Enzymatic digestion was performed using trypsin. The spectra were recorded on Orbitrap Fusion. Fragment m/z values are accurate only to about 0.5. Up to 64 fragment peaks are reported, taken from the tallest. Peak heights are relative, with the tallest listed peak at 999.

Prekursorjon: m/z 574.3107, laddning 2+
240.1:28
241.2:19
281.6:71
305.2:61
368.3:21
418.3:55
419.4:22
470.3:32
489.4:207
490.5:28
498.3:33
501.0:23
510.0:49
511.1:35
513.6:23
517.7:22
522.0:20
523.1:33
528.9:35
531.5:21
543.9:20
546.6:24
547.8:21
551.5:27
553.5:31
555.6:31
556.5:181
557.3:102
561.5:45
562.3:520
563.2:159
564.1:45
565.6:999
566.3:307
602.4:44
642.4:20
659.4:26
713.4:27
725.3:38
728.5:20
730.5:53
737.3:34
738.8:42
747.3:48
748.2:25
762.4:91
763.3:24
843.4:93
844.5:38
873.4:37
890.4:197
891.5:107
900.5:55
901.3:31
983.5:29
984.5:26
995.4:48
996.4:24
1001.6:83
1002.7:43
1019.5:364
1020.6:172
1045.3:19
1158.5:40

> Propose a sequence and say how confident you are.
KEQC(+57.02)LALGTK (very strong, 99%)

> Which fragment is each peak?
| m/z | ion |
|---|---|
| 240.1 | b2-18 |
| 305.2 | y3 |
| 368.3 | b3-18 |
| 418.3 | y4 |
| 489.4 | y5 |
| 490.5 | y5 M+1 |
| 565.6 | precursor-18^2+ |
| 602.4 | y6 |
| 642.4 | b5-17 |
| 659.4 | b5 |
| 713.4 | b6-17 |
| 730.5 | b6 |
| 762.4 | y7 |
| 763.3 | y7 M+1 |
| 843.4 | b7 |
| 844.5 | b7 M+1 |
| 873.4 | y8-17 |
| 890.4 | y8 |
| 891.5 | y8 M+1 |
| 900.5 | b8 |
| 901.3 | b8 M+1 |
| 983.5 | b9-18 |
| 1001.6 | b9 |
| 1002.7 | b9 M+1 |
| 1019.5 | y9 |
| 1020.6 | y9 M+1 |